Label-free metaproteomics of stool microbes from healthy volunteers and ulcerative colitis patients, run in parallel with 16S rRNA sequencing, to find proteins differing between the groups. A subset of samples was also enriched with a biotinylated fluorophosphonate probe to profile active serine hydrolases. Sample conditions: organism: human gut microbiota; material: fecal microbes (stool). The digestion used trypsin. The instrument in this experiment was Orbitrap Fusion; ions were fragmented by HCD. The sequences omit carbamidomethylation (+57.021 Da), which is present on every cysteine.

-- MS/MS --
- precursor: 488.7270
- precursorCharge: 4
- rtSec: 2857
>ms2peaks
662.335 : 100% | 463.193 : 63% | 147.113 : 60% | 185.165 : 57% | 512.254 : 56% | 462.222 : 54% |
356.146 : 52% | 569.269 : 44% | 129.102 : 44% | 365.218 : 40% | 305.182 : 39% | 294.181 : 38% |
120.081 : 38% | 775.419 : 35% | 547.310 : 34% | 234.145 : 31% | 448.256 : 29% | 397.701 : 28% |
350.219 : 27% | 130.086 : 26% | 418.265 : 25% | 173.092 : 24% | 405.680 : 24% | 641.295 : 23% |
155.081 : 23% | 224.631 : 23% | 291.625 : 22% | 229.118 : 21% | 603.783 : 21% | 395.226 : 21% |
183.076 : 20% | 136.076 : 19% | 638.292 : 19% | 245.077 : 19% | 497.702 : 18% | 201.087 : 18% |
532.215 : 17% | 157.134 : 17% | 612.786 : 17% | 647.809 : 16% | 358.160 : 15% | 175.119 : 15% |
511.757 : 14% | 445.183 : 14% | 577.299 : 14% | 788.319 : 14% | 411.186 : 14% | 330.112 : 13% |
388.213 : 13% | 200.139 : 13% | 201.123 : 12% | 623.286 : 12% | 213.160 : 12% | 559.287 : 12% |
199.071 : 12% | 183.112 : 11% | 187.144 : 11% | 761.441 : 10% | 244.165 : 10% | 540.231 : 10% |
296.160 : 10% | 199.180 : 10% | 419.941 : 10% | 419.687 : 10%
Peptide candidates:
#1 LVHGSYHEVDSSEM[Oxidation]AFK	99%
Calculated monoisotopic mass: 1950.8782 Da; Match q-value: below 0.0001; Measured neutral mass: 1950.879 Da
Annotated peaks:
147.113 y_1
185.165 a_2
512.254 y_4
462.222 b_8(2+)
569.269 b_10(2+)
129.102 y_1-H2O
365.218 y_3
294.181 y_2
120.081 immonium F
448.256 y_4-CH4SO
397.701 b_7(2+)
350.219 b_3
130.086 y_1-NH3
641.295 y_5
603.783 b_11-H2O(2+)
136.076 immonium Y
612.786 b_11(2+)
511.757 b_9(2+)
445.183 HGSY internal
577.299 y_5-CH4SO
623.286 y_5-H2O
213.160 b_2
183.112 y_3(2+)